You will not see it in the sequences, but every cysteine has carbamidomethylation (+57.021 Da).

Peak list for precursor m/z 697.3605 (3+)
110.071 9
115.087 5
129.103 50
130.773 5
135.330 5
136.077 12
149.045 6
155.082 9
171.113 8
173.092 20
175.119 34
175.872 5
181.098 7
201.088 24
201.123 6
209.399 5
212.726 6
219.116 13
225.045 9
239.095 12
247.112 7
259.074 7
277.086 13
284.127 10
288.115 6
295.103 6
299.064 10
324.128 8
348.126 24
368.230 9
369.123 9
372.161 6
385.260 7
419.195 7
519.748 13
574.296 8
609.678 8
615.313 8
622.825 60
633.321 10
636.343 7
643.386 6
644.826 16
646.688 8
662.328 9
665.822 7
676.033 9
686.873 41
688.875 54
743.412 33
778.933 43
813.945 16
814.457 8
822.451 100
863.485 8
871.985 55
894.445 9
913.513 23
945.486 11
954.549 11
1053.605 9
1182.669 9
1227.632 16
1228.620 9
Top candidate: AEM[Oxidation]VSAIKPPREEFLNSR
How sure: near certain, 99%
Modified residues: oxidation on M3
Calculated monoisotopic mass: 2089.0626 Da
Matched intensity: 55%
Bonds covered: 11 of 17
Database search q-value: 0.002
Source protein: B-cell lymphoma 6 protein (BCL6, P41182)
Species: Homo sapiens
Precursor neutral mass: 2089.060 Da
Specificity: one end was not made by the enzyme
Residues the ladder does not order: A1-E2, P10-R11, F14-S17
Interpreted peaks:
a2: 173.092
y1: 175.119
b2: 201.088
M[Oxidation]V-28 internal: 219.116
M[Oxidation]V internal: 247.112
EM[Oxidation]-18 internal: 259.074
EM[Oxidation] internal: 277.086
b3-64: 284.127
b3: 348.126
y9(2+): 574.296
y10(2+): 622.825
y5: 636.343
p-64(3+): 676.033
y11(2+): 686.873
y12(2+): 743.412
y13(2+): 778.933
y14-17(2+): 813.945
y14(2+): 822.451
y15(2+): 871.985
y7: 894.445
y10-17: 1227.632

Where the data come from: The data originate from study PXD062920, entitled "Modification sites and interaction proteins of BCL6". Sample species: Homo sapiens. The study maps post-translational modification sites of the transcriptional repressor BCL6 and identifies its interacting proteins. BCL6 immunocomplexes were separated by gel, and the BCL6 band was excised and analysed by mass spectrometry. The sample: material: BCL6 immunocomplex gel band; extract: BCL6 immunoprecipitation, in-gel trypsin digest; treatment: bait: BCL6. The peptides result from digestion with trypsin. The spectra come from Orbitrap Fusion Lumos, and fragmentation was by HCD.